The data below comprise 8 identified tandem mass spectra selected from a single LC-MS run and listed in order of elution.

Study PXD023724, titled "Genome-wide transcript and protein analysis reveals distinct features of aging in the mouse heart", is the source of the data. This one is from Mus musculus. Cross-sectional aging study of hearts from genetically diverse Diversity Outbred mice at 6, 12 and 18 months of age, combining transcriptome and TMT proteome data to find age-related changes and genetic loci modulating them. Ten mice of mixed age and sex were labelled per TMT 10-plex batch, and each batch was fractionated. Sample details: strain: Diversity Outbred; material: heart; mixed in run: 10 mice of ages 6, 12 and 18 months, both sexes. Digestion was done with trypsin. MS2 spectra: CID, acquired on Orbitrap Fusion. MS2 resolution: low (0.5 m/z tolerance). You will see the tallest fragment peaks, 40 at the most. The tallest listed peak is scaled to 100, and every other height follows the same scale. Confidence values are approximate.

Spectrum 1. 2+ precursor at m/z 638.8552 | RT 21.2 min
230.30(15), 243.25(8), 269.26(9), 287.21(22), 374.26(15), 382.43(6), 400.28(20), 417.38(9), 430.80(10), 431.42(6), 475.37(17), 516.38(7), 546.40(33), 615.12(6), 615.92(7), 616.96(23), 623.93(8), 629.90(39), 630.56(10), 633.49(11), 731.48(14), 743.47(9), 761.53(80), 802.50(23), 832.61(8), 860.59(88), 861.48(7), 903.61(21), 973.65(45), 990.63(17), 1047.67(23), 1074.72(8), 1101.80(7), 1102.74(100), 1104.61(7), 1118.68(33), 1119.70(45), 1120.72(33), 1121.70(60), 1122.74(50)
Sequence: (tmt)-GSTASQVLQ(deam)R 99%
Calculated mass: 1275.6986 Da
Explained peaks:
m/z 287.21: b1 or y2-NH3
m/z 374.26: b2
m/z 400.28: y3-NH3
m/z 417.38: y3
m/z 475.37: b3
m/z 516.38: y4
m/z 546.40: b4
m/z 629.90: parent-H2O++
m/z 633.49: b5
m/z 731.48: y6
m/z 743.47: b6-H2O
m/z 761.53: b6
m/z 802.50: y7
m/z 832.61: a7
m/z 860.59: b7
m/z 861.48: b7 iso1
m/z 903.61: y8
m/z 973.65: b8
m/z 990.63: y9
m/z 1074.72: a9
m/z 1102.74: b9

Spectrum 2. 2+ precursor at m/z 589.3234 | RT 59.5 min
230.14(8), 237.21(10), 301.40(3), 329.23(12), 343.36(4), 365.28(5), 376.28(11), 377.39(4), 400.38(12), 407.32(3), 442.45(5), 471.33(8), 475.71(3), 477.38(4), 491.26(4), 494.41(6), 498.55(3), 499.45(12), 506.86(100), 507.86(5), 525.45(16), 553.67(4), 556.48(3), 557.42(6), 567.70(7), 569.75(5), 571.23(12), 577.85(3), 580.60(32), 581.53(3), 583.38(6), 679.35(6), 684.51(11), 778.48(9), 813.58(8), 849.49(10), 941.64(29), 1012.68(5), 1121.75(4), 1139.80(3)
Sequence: (tmt)-VAVGQEQAF 99%
Calculated mass: 1176.6342 Da
Explained peaks:
m/z 237.21: y2
m/z 301.40: a1
m/z 329.23: b1
m/z 365.28: y3
m/z 400.38: b2
m/z 471.33: a3
m/z 477.38: y4-NH3
m/z 494.41: y4
m/z 499.45: b3
m/z 556.48: b4
m/z 580.60: parent-H2O++
m/z 679.35: y6
m/z 684.51: b5
m/z 778.48: y7
m/z 813.58: b6
m/z 849.49: y8
m/z 941.64: b7
m/z 1012.68: b8

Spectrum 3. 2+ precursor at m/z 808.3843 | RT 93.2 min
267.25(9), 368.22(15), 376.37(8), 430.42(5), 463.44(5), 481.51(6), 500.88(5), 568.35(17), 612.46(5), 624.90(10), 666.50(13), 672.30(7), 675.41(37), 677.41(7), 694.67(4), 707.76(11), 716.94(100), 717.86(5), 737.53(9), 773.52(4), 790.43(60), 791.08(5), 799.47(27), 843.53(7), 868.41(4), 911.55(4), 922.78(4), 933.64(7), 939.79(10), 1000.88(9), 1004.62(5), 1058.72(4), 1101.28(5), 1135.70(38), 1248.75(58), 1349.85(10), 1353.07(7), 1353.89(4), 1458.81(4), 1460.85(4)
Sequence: (tmt)-EAQNTC(cam)AMLTTF 99%
Calculated mass: 1614.7585 Da
Explained peaks:
m/z 267.25: y2
m/z 368.22: y3
m/z 430.42: b2
m/z 463.44: y4-H2O
m/z 481.51: y4
m/z 612.46: y5
m/z 672.30: b4
m/z 773.52: b5
m/z 799.47: parent-H2O++
m/z 843.53: y7
m/z 933.64: b6
m/z 1004.62: b7
m/z 1058.72: y9
m/z 1135.70: b8
m/z 1248.75: b9
m/z 1349.85: b10

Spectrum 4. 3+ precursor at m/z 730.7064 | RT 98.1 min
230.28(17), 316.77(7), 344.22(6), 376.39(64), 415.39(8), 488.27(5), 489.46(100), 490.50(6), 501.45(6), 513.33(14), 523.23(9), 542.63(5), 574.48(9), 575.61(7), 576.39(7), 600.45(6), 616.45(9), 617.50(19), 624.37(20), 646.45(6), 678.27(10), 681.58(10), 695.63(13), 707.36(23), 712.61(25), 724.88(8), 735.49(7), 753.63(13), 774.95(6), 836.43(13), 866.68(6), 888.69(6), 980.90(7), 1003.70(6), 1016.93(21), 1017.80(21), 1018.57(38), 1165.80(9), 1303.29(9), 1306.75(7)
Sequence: (tmt)-NAYEESLEHLETFK(tmt) and a sodium ion in place of a proton (+21.982 Da), position not fixed by the fragments 90%
Explained peaks:
m/z 344.22: b1
m/z 376.39: y1
m/z 415.39: b2
m/z 489.46: y10-H2O+++
m/z 523.23: y2
m/z 616.45: y13+++
m/z 624.37: y3
m/z 678.27: y9++
m/z 707.36: b4
m/z 724.88: parent-H2O+++
m/z 735.49: y4-H2O
m/z 753.63: y4
m/z 774.95: b11-H2O++
m/z 836.43: b5
m/z 866.68: y5
m/z 888.69: y12++
m/z 1003.70: y6
m/z 1018.57: b7-H2O
m/z 1306.75: b9-H2O

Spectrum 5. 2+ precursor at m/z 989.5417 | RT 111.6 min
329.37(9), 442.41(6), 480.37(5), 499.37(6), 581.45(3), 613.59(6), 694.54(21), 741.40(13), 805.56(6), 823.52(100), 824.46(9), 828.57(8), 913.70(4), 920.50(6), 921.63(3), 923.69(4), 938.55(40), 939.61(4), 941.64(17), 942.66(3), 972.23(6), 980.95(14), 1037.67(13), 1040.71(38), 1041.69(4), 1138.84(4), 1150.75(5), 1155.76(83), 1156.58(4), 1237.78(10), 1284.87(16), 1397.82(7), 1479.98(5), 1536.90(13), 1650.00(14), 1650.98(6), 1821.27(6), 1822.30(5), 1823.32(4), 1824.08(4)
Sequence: (tmt)-VIGNQSLVN(deam)ELTFSAR 99%
Calculated mass: 1977.0734 Da
Explained peaks:
m/z 329.37: b1
m/z 442.41: b2
m/z 480.37: y4
m/z 499.37: b3
m/z 581.45: y5
m/z 613.59: b4
m/z 694.54: y6
m/z 741.40: b5
m/z 805.56: y7-H2O
m/z 823.52: y7
m/z 824.46: y7 iso1
m/z 828.57: b6
m/z 913.70: a7
m/z 920.50: y8-H2O
m/z 923.69: b7-H2O
m/z 938.55: y8
m/z 939.61: y8 iso1
m/z 941.64: b7
m/z 942.66: b7 iso1
m/z 980.95: parent-H2O++
m/z 1037.67: y9
m/z 1040.71: b8
m/z 1041.69: b8 iso1
m/z 1138.84: b9-NH3
m/z 1150.75: y10
m/z 1155.76: b9
m/z 1156.58: b9 iso1
m/z 1237.78: y11
m/z 1284.87: b10
m/z 1397.82: b11
m/z 1479.98: y13
m/z 1536.90: y14
m/z 1650.00: y15
m/z 1650.98: y15 iso1

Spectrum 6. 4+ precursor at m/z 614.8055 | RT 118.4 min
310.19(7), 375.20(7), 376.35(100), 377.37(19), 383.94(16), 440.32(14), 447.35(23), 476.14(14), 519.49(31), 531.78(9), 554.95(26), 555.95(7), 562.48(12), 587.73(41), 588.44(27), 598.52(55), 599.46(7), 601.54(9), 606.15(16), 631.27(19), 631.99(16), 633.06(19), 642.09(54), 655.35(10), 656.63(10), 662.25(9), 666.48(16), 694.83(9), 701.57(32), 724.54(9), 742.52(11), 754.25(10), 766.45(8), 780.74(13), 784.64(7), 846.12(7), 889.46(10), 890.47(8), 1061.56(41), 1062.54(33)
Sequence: (tmt)-YFDSFGDLSSASAIM(ox)GN(deam)AK(tmt) 98%
Calculated mass: 2455.1983 Da
Explained peaks:
m/z 310.19: y4++
m/z 376.35: y1
m/z 377.37: y1 iso1
m/z 383.94: y5++
m/z 440.32: y6++
m/z 447.35: y2
m/z 519.49: y8++
m/z 554.95: y9++
m/z 562.48: y3
m/z 598.52: y10++
m/z 631.27: b9++
m/z 633.06: y11-H2O++
m/z 642.09: y11++
m/z 655.35: b3
m/z 701.57: b11-H2O++
m/z 742.52: b4
m/z 754.25: b12++
m/z 766.45: y5
m/z 784.64: y14++
m/z 846.12: b14++
m/z 889.46: b5
m/z 1061.56: b7
m/z 1062.54: b7 iso1

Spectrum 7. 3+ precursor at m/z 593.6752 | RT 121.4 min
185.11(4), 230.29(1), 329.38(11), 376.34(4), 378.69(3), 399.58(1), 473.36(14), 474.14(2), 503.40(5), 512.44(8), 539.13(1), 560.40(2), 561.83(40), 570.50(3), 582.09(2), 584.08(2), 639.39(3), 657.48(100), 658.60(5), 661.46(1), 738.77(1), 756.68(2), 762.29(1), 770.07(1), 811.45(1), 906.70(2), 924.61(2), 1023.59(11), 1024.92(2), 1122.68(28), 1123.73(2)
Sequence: (tmt)-ILN(deam)SFSVMPSPK(tmt) 90%
Calculated mass: 1778.0054 Da
Explained peaks:
m/z 329.38: y4++
m/z 376.34: y1
m/z 473.36: y2
m/z 560.40: y3
m/z 639.39: y4-H2O
m/z 657.48: y4
m/z 1122.68: b8
m/z 1123.73: b8 iso1

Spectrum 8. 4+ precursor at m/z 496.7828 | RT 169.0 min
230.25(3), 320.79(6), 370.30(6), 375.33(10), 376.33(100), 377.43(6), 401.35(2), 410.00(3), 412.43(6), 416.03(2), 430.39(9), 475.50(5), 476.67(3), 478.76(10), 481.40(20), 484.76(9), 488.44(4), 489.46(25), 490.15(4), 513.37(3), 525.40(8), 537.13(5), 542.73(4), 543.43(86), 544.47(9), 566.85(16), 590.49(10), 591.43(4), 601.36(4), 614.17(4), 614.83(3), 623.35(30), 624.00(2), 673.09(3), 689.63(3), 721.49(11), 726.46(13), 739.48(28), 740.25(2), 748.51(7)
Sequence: (tmt)-ISLPVILM(ox)DETLK(tmt) with a calcium ion in place of two protons (+37.947 Da); the site is not settled 90%
Explained peaks:
m/z 376.33: y1
m/z 377.43: y1 iso1
m/z 412.43: b2-H2O
m/z 430.39: b2
m/z 489.46: y2
m/z 525.40: b3-H2O
m/z 543.43: b3
m/z 544.47: b3 iso1
m/z 566.85: y7++
m/z 590.49: y3
m/z 591.43: y3 iso1
m/z 623.35: y8++
m/z 673.09: y9++
m/z 721.49: y10++ or b5-H2O
m/z 748.51: b11++